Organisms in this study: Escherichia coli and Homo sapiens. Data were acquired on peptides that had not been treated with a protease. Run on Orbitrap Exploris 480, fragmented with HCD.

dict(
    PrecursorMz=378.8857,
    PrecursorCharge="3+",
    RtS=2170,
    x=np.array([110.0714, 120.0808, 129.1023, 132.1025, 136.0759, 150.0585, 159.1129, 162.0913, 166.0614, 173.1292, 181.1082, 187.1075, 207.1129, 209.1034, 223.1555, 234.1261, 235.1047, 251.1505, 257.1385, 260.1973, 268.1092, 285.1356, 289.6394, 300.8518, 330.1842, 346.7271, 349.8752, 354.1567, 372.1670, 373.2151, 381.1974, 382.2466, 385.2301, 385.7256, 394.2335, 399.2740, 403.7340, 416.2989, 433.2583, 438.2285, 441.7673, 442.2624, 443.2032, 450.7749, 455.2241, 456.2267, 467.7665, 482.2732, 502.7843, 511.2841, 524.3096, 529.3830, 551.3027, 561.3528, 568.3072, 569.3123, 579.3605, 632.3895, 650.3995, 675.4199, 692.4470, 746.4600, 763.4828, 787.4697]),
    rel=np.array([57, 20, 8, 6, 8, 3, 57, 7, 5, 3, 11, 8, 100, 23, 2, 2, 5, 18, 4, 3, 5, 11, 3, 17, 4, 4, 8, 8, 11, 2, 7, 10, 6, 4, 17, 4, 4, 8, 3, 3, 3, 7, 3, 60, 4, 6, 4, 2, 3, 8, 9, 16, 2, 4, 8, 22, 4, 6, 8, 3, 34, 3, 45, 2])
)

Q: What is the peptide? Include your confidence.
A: SFHAYIRKL (prob. 99%)

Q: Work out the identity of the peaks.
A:
imm H: 110.0714
imm F: 120.0808
y1+: 132.1025
imm Y: 136.0759
int. HA-CO: 181.1082
a2+: 207.1129
int. HA: 209.1034
int. FH-CO: 257.1385
y2+: 260.1973
int. FH: 285.1356
y7+++: 300.8518
y5++: 346.7271
y8+++: 349.8752
b3-H2O+: 354.1567
b3+: 372.1670
y6++: 382.2466
y3-NH3+: 399.2740
y3+: 416.2989
int. YIR: 433.2583
b7++: 438.2285
y7-NH3++: 442.2624
b4+: 443.2032
y7++: 450.7749
y8++: 524.3096
y4+: 529.3830
int. YIRK: 561.3528
y5-NH3+: 675.4199
y5+: 692.4470
y6-NH3+: 746.4600
y6+: 763.4828